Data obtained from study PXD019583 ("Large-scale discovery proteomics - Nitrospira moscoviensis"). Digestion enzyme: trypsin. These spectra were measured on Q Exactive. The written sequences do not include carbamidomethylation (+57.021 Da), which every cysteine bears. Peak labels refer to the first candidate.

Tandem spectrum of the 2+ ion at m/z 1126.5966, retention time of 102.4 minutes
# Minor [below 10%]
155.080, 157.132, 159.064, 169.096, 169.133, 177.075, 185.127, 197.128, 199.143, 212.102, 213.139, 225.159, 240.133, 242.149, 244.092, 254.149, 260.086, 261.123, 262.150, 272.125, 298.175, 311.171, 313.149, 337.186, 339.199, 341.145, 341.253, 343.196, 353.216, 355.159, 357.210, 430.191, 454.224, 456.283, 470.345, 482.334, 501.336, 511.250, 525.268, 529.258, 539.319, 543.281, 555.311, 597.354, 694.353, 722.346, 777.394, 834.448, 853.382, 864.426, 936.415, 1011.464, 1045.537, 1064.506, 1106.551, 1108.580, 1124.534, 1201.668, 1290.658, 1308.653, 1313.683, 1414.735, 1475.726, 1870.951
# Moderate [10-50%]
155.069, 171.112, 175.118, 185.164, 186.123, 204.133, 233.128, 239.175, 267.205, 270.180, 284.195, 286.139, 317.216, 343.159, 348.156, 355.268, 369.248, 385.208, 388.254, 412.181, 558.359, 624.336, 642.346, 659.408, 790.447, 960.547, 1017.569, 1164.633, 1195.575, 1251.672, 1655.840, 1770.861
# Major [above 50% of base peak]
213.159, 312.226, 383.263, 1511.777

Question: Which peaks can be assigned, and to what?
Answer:
  204.13 y2 +GK
  317.22 y3 +L
  388.25 y4 +A
  501.34 y5 +L
  558.36 y6 +G
  659.41 y7 +T
  790.45 y8 +M
  960.55 y10 +GL
  1017.57 y11 +G
  1164.63 y12 +F
  1251.67 y13 +S
  1414.74 y14 +Y
  1511.78 y15 +P
  1655.84 y17 +GS
  1770.86 y18 +D
  213.16 b2 +IV
  312.23 b3 +V
  383.26 b4 +A
  482.33 b5 +V
  597.35 b6 +D
  186.12 y2-H2O
  185.16 a2
  355.27 a4
  157.13 internal LA-CO
  171.11 internal VA
  185.13 internal LA
  199.14 internal VV
  233.13 internal PY-CO
  242.15 internal GLA
  260.09 internal DGS
  261.12 internal PY
  270.18 internal VVA
  272.13 internal VDG
  286.14 internal AVD
  343.16 internal AVDG
  343.20 internal TGLA
  348.16 internal SPY
  369.25 internal VVAV
  385.21 internal VAVD

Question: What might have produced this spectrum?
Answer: IVVAVDGSPYSFGGLMTGLALGK [0.99]

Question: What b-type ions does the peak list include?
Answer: b2, b3, b4, b5 and b6.